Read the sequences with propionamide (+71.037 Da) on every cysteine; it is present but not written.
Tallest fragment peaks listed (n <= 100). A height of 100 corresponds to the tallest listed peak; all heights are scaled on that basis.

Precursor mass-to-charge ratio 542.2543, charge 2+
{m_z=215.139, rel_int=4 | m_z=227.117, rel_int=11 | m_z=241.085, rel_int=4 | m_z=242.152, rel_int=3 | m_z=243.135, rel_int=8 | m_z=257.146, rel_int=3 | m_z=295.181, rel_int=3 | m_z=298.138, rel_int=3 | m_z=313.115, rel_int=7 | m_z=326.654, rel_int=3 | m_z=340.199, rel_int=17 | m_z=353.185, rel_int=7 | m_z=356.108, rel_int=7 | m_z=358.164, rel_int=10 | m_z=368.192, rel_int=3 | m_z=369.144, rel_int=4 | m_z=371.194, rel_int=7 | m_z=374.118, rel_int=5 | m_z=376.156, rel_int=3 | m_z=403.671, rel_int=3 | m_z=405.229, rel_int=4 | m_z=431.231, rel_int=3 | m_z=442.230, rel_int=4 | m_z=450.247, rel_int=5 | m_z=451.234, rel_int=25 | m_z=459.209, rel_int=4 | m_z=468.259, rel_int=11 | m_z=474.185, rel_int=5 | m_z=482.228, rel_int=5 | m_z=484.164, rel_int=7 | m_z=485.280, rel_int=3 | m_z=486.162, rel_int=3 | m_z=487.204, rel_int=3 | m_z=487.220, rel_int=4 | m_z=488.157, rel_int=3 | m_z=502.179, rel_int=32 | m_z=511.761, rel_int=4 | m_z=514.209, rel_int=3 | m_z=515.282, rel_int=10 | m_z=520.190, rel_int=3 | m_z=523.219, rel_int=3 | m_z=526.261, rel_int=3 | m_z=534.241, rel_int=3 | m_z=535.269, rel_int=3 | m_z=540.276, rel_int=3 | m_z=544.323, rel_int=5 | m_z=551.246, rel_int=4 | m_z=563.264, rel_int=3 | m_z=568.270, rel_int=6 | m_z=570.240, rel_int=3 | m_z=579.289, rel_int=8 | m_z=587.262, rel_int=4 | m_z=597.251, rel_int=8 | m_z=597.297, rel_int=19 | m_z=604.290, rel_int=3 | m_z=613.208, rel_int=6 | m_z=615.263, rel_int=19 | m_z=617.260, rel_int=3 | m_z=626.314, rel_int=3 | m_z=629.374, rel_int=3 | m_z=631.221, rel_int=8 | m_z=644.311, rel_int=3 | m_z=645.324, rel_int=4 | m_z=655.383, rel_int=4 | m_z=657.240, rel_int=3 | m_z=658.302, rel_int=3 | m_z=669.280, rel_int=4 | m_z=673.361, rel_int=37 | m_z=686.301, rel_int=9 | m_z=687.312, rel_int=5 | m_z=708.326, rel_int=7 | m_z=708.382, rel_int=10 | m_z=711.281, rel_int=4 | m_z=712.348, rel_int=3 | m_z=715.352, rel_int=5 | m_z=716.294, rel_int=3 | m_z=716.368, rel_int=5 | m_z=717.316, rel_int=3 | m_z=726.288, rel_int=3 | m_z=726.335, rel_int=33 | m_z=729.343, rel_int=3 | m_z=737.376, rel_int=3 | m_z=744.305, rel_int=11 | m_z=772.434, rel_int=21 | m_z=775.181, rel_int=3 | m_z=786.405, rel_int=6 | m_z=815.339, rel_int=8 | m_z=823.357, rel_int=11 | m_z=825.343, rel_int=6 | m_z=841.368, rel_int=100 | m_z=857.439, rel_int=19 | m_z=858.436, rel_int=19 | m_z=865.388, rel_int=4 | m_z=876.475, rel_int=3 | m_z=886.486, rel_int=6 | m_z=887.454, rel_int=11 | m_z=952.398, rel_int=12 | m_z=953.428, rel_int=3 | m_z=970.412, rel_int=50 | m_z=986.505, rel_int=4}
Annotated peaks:
y2	227.117
y3	340.199
y4	468.259
y5	597.297
y6	726.335
y7	841.368
y8	970.412
b2	243.135
b3	358.164
b4	487.204
b6	744.305
y4-H2O	450.247
y4-NH3	451.234
y5-H2O	579.289
y6-H2O	708.326
y7-H2O	823.357
y8-H2O	952.398
b6-H2O	726.288
a2	215.139
a4	459.209
QL internal	242.152
EQL-H2O internal	353.185
EDE-H2O internal	356.108
EQL internal	371.194
EDE internal	374.118
EQLA internal	442.230
DEEQ internal	502.179
Candidate: LEDEEQLAH (99%)
Modified residues: none
Calculated monoisotopic mass: 1082.4880 Da
Mass error: +5.6 ppm
Explained intensity: 50%
Bond coverage: 7 of 8
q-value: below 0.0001
Protein: Synaptic vesicle glycoprotein 2B (SV2B, Q7L1I2)
Location: 85-93
Measured neutral mass: 1082.494 Da
Termini: one end was not made by the enzyme
Residues whose order the peaks leave open: A8-H9

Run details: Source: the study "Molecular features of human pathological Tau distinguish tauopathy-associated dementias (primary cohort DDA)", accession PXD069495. The sample material stems from Homo sapiens. Sample details: material: cerebral cortex; clinical group: chronic traumatic encephalopathy; extract: sarkosyl-insoluble fraction. The proteins were cleaved with trypsin. Instrument | timsTOF Pro.